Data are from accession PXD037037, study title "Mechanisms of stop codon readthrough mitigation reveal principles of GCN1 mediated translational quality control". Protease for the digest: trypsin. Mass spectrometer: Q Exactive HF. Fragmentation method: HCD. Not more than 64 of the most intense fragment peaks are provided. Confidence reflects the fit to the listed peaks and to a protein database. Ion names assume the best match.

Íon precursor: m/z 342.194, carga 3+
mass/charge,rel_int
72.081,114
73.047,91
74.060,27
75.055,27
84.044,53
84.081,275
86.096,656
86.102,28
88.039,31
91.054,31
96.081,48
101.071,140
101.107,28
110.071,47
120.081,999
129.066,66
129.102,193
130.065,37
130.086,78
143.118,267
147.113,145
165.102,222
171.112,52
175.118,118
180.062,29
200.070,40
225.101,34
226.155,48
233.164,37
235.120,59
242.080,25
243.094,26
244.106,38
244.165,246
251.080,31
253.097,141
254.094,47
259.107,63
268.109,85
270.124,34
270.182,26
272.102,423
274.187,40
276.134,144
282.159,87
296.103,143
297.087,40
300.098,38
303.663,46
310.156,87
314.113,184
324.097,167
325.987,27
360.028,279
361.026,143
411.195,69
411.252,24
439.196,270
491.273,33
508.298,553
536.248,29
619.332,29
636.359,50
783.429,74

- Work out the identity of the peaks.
  y1 +R at 175.118 | y2 +V at 274.187 | y4 +PH at 508.298 | y5 +Q at 636.359 | y6 +F at 783.429 | b2 +AG at 129.066 | y4-17 at 491.273 | y5-17 at 619.332 | a2 at 101.071 | Imm-V at 72.081 | Imm-Q-17 at 84.044 | Imm-L/I at 86.096 | Imm-H at 110.071 | Imm-F at 120.081

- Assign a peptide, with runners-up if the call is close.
  #1 AGIFQPHVR (0.99)

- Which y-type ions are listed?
  y1, y2, y4, y5 and y6.

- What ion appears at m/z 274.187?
  The ion y2 accounts for m/z 274.187: the last 2 residues (VR), charge 1+.

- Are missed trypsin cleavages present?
  Missed sites: 0.